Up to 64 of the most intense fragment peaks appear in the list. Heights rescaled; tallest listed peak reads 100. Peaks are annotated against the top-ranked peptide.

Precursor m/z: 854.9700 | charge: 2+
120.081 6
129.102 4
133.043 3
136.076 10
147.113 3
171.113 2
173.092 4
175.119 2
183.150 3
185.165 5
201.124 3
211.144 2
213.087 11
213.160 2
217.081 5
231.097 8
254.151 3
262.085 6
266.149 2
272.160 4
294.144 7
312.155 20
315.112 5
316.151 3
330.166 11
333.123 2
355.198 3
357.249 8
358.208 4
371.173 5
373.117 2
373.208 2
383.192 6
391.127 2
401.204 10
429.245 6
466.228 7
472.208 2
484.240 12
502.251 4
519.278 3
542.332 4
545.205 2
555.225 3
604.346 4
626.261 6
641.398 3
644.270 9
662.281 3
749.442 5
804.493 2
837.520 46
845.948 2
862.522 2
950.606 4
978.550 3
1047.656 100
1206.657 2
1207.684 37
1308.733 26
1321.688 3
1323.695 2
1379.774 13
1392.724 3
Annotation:
129.102 → y1-H2O
133.043 → C(cam) immonium
147.113 → y1
171.113 → int VA
173.092 → int AT
183.150 → int PI-CO
185.165 → int VI-CO
201.124 → int TV
211.144 → int PI
213.087 → b2-H2O
213.160 → int VI
231.097 → b2
254.151 → int TVA-H2O
262.085 → int TC(+57.02)
272.160 → int TVA
312.155 → b3-H2O
315.112 → int ATC(+57.02)-H2O
330.166 → b3
333.123 → int ATC(+57.02)
358.208 → y4
371.173 → int C(+57.02)PI
373.208 → a4
383.192 → b4-H2O
401.204 → b4
429.245 → y5
484.240 → b5-H2O
502.251 → b5
542.332 → y6
604.346 → y12++
641.398 → y7
644.270 → b6-H2O
662.281 → b6
837.520 → y9
950.606 → y10
1047.656 → y11
1207.684 → y12
1308.733 → y13
1379.774 → y14
Plausible peptides:
  ETVATC(+57.02)PIPVVIAGGPK: 99%
Modifications: carbamidomethylation on C6
Elemental formula: C76H129N19O23S
Intensity explained: 80%
Neutral mass: 1707.925 Da

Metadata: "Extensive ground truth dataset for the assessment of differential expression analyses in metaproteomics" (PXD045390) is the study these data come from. Proteolysis was carried out with trypsin. Setup: Orbitrap Exploris 480, HCD.